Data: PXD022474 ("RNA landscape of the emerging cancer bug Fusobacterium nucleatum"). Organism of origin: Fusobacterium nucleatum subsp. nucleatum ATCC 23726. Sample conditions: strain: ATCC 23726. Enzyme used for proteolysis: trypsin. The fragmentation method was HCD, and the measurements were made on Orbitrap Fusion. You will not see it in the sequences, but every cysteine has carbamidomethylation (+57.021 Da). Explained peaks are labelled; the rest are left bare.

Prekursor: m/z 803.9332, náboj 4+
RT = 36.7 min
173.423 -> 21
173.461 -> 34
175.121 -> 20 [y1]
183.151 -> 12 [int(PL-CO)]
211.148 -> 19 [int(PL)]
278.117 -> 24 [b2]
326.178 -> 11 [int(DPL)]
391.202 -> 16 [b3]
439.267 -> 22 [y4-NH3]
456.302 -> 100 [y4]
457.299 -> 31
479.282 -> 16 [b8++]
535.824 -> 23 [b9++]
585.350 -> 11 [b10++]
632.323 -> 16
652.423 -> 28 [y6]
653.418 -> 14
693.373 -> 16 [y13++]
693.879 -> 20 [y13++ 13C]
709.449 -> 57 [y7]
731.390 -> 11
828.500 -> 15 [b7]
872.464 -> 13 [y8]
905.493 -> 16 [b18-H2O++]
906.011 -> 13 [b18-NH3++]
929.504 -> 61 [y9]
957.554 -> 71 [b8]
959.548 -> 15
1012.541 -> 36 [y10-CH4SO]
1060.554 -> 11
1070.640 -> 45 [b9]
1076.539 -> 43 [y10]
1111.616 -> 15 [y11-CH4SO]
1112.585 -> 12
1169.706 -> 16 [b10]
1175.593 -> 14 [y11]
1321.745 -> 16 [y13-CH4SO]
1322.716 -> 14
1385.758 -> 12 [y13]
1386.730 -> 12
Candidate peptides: {"YNLKPLVEIVATGTGGVDPLVM(+15.99)GM(+31.99)GPVPAIR": "strong"}
Calculated monoisotopic mass: 3211.6985 Da | Precursor mass error: +1.6 ppm | Bonds covered: 15 of 30 | Residues the ladder does not order: Y1-N2, K4-V7, A11-D18, P19-L20, P26-V27, P28-I30